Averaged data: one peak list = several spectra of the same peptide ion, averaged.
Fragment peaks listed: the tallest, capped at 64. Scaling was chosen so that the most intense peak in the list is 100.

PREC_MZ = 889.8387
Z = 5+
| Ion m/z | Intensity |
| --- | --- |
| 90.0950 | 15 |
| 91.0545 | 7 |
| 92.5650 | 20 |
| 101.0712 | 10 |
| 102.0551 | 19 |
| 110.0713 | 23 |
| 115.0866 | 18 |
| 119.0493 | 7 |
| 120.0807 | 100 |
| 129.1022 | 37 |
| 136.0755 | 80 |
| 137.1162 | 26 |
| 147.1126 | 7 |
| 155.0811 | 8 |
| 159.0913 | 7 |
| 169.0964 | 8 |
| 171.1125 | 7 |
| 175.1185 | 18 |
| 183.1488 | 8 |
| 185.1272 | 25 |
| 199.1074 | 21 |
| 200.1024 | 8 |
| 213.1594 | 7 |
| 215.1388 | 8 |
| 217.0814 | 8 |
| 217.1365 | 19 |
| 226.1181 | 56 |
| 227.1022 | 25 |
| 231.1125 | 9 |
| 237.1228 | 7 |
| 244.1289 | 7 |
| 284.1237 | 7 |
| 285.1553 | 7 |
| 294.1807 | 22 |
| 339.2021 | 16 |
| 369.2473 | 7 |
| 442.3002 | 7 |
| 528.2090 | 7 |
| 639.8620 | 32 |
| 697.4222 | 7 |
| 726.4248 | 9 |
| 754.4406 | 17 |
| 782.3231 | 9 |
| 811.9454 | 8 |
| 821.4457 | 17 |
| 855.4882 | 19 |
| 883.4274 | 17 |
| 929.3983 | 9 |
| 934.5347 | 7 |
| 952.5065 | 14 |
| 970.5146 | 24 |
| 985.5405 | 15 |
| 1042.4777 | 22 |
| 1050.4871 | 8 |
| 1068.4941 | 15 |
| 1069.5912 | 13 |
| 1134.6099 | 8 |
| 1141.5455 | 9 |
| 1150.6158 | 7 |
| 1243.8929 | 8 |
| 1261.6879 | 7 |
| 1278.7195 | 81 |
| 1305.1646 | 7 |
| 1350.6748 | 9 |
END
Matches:
- KTLVYCSEGSPEGFNPQLFTSGTTYDASSVPLYNRLVEFK, probability 60%
Fragment matches:
- 147.11: y1
- 294.18: y2
- 1278.72: y10
- 639.86: y10++
- 811.95: y14++
- 442.30: b4
- 1068.49: b10
- 129.10: y1-H2O
- 1261.69: y10-NH3
- 1050.49: b10-H2O
- 284.12: int. PEG
- 339.20: int. PQL
- 101.07: immonium Q
- 102.06: immonium E
- 120.08: immonium F
- 136.08: immonium Y

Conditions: The sample originates from Escherichia coli. The experiment used HCD for fragmentation.